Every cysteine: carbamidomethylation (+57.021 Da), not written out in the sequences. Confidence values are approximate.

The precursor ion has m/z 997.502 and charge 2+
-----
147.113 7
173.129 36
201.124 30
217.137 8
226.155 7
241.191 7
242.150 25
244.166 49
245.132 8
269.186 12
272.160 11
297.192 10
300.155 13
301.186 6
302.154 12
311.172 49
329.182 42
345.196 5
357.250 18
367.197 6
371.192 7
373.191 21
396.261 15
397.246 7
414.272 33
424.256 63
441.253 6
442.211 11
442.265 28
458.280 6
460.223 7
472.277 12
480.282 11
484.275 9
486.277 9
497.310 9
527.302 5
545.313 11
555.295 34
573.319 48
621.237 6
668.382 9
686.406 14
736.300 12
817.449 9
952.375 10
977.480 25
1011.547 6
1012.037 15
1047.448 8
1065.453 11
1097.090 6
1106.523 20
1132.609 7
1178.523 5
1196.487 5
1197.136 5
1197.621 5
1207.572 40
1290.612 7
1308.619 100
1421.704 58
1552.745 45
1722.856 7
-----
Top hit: SIAGLMITTECMITDLPK
ID confidence: near certain, 99%
Elemental formula: C85H148N20O28S3; Calculated mass: 1992.9934 Da; Intensity explained: 57%; Cleavages seen: 12 of 17; Precursor neutral mass: 1992.989 Da
Fragment matches:
ion	m/z
y1 +K	147.113
y2 +P	244.166
y3 +L	357.250
y4 +D	472.277
y7 +MIT	817.449
y8 +C	977.480
y9 +E	1106.523
y10 +T	1207.572
y13 +MIT	1552.745
y15 +GL	1722.856
b2 +SI	201.124
b3 +A	272.160
b4 +G	329.182
b5 +L	442.265
y2-H2O	226.155
b4-H2O	311.172
b5-H2O	424.256
b6-H2O	555.295
b7-H2O	668.382
a2	173.129
a4	301.186
a5	414.272
int. LM-CO	217.137
int. IAG	242.150
int. LM	245.132
int. GLM	302.154
int. AGLM	373.191

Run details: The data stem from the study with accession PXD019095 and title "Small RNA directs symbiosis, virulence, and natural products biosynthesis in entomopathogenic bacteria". The origin of the sample is Photorhabdus laumondii. Cleavage enzyme: trypsin. Analysis was carried out on Q Exactive.